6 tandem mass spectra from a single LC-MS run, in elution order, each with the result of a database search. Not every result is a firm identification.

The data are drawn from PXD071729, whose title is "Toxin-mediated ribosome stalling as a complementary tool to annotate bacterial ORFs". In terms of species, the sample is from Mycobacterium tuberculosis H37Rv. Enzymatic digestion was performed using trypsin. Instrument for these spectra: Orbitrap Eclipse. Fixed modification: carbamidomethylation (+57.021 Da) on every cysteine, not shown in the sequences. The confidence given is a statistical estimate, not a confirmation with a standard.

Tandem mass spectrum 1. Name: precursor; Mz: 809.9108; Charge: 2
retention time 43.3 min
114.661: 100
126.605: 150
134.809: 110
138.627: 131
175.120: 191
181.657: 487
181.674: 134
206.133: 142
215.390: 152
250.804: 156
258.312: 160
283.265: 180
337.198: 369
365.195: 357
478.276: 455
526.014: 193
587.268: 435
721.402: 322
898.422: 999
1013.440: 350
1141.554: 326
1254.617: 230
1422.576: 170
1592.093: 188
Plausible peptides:
  IGGHLKDPVDSHMGR (prob. 0.90)
Modified residues: none | Calculated mass: 1617.8046 Da
Explained peaks: 898.42 -> y8; 478.28 -> b5; 587.27 -> y5; 337.20 -> a4; 365.20 -> b4; 1013.44 -> y9; 1141.55 -> y10; 721.40 -> b7; 1254.62 -> y11; 175.12 -> y1

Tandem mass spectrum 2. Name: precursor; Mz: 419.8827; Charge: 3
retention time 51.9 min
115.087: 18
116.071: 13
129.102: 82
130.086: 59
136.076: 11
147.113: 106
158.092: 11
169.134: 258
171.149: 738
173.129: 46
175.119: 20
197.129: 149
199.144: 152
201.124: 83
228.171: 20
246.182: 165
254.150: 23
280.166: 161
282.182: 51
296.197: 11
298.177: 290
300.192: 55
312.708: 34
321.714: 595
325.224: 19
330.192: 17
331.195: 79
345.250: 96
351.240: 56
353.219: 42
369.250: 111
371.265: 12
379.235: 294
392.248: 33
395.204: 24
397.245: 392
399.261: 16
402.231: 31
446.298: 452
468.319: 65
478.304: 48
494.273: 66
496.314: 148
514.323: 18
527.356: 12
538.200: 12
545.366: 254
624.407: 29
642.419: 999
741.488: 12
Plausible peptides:
  M(ox)KDM(ox)LIVYGR (prob. 0.60)
Explained peaks: 494.27 -> y4; 395.20 -> y3; 175.12 -> y1; 538.20 -> b4; 136.08 -> imm. Y; 158.09 -> y1-NH3
Further peaks fit a co-eluting peptide: VVPVTVVK, charge 2, m/z 420.78; its peaks: 147.11 -> y1; 199.14 -> b2; 246.18 -> y2; 296.20 -> b3; 345.25 -> y3; 446.30 -> y4; 496.31 -> b5; 545.37 -> y5; 642.42 -> y6; 741.49 -> y7

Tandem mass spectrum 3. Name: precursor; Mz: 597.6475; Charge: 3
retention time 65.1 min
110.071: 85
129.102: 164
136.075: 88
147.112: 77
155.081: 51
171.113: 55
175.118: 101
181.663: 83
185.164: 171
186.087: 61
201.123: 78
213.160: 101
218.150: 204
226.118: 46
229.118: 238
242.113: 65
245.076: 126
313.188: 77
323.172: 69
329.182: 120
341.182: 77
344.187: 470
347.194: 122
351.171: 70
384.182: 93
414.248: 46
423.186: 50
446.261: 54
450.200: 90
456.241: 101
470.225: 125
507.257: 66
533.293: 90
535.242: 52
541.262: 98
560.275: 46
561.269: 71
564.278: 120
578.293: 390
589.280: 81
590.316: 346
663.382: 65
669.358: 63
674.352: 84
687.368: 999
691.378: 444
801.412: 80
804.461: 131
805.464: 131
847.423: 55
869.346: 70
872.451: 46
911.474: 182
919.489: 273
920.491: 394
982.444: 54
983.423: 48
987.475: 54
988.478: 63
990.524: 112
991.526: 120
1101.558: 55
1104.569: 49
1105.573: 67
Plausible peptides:
  KSYQAILDANPGSVEAK (prob. 0.99)
Modified residues: none | Calculated mass: 1789.9210 Da
Explained peaks: 687.37 -> y7; 344.19 -> y7++; 691.38 -> b6; 578.29 -> b5; 590.32 -> y6; 919.49 -> b8; 229.12 -> LD internal; 218.15 -> y2; 129.10 -> y1-H2O; 805.46 -> b7 isotope; 804.46 -> b7; 470.23 -> PGSVE internal; 347.19 -> y3; 991.53 -> b9 isotope; 329.18 -> y3-H2O; 990.52 -> b9; 541.26 -> PGSVEA internal; 533.29 -> y5; 450.20 -> SYQA internal; 136.08 -> imm. Y; 674.35 -> b6-NH3; 801.41 -> y8; 201.12 -> y2-NH3; 147.11 -> y1; 341.18 -> PGSV internal; 313.19 -> QAI internal; 561.27 -> b5-NH3; 1105.57 -> b10 isotope; 507.26 -> b4; 242.11 -> PGS internal; 663.38 -> a6; 988.48 -> y10 isotope; 669.36 -> y7-H2O; 186.09 -> AN internal; 987.48 -> y10; 446.26 -> y4; 155.08 -> PG internal; 1104.57 -> b10; 872.45 -> y9

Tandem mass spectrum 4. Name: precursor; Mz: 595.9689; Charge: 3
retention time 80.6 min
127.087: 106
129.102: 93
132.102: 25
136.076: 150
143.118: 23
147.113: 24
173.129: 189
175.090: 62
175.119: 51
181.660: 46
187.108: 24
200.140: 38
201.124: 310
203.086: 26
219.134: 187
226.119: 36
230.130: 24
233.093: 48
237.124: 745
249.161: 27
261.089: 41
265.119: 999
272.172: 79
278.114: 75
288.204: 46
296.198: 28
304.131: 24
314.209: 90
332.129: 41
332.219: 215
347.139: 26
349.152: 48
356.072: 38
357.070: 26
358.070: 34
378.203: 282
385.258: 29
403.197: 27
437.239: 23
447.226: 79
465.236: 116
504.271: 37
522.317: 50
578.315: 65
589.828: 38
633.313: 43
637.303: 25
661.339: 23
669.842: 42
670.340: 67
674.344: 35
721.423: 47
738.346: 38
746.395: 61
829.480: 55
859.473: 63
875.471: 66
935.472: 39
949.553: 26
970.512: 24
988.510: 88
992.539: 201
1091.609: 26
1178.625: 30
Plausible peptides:
  YNAVCSVYGHLHIPR (prob. 0.99)
Modified residues: only the fixed ones | Calculated mass: 1784.8781 Da
Explained peaks: 992.54 -> y8; 136.08 -> imm. Y; 272.17 -> y2; 278.11 -> b2; 670.34 -> y11++ isotope; 829.48 -> y7; 175.12 -> y1; 522.32 -> y4; 349.15 -> b3; 669.84 -> y11++; 261.09 -> b2-NH3; 332.13 -> b3-NH3; 589.83 -> y10++; 385.26 -> y3; 1091.61 -> y9
Further peaks fit a co-eluting peptide: AMELIEEVEK, charge 2, m/z 595.80; its peaks: 147.11 -> y1; 203.09 -> b2; 504.27 -> y4; 633.31 -> y5; 746.40 -> y6; 859.47 -> y7

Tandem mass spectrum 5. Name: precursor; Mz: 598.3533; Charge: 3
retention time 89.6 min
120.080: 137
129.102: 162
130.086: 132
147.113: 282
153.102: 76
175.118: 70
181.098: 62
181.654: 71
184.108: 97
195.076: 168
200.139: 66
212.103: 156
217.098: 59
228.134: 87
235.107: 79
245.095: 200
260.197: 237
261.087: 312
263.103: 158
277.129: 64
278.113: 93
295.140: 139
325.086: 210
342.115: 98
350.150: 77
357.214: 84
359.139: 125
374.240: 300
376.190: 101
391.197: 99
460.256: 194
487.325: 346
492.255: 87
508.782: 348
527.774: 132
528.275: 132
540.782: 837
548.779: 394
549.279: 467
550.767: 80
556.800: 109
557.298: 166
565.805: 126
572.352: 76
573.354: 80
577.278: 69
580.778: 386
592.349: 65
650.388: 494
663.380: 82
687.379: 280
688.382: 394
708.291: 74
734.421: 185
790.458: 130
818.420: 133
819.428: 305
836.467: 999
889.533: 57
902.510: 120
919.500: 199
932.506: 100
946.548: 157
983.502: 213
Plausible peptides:
  VLIHAAAGGVGIAAVQFAK (prob. 0.90)
Modified residues: none | Calculated mass: 1792.0359 Da
Explained peaks: 147.11 -> y1; 734.42 -> y7; 129.10 -> y1-H2O; 946.55 -> b11; 120.08 -> imm. F; 130.09 -> y1-NH3; 790.46 -> b9; 663.38 -> y6; 200.14 -> y2-H2O; 592.35 -> y5; 889.53 -> b10
Further peaks fit a co-eluting peptide: NPM(ox)WYLNLK, charge 2, m/z 597.80; its peaks: 212.10 -> b2; 260.20 -> y2; 359.14 -> b3; 374.24 -> y3; 487.33 -> y4; 650.39 -> y5; 836.47 -> y6; 983.50 -> y7

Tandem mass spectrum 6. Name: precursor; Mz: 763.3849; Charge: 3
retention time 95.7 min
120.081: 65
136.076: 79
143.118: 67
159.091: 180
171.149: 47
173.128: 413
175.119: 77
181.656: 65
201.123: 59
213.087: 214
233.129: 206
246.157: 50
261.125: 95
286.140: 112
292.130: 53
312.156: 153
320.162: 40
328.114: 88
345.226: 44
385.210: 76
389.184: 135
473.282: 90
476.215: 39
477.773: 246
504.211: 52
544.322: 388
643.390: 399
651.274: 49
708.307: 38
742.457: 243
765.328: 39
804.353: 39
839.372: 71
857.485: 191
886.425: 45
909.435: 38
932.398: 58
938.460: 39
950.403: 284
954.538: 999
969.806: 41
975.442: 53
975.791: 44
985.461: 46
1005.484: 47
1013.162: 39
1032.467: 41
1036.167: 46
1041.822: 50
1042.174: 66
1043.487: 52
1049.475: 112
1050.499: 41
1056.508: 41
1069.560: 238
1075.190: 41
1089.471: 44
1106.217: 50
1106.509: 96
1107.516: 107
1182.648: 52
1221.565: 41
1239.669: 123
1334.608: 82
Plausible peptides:
  LGGEM(ox)FGGGQVGLDPDVVAQVAR (prob. 0.99)
Modified residues: oxidation on M5 | Calculated mass: 2287.1267 Da
Explained peaks: 954.54 -> y9; 643.39 -> y6; 544.32 -> y5; 950.40 -> b10; 477.77 -> y9++; 742.46 -> y7; 1069.56 -> y10; 213.09 -> DP internal; 857.49 -> y8; 312.16 -> PDV internal; 1239.67 -> y12; 286.14 -> GLD internal; 1049.48 -> b11; 1107.52 -> b12 isotope; 1106.51 -> b12; 473.28 -> y4; 328.11 -> DPD internal; 1334.61 -> b14; 175.12 -> y1; 385.21 -> VGLD internal; 143.12 -> a2; 120.08 -> imm. F; 932.40 -> b10-H2O; 1182.65 -> y11; 504.21 -> b5; 246.16 -> y2; 651.27 -> b6; 345.23 -> y3; 1089.47 -> b12-NH3; 765.33 -> b8; 476.22 -> a5; 708.31 -> b7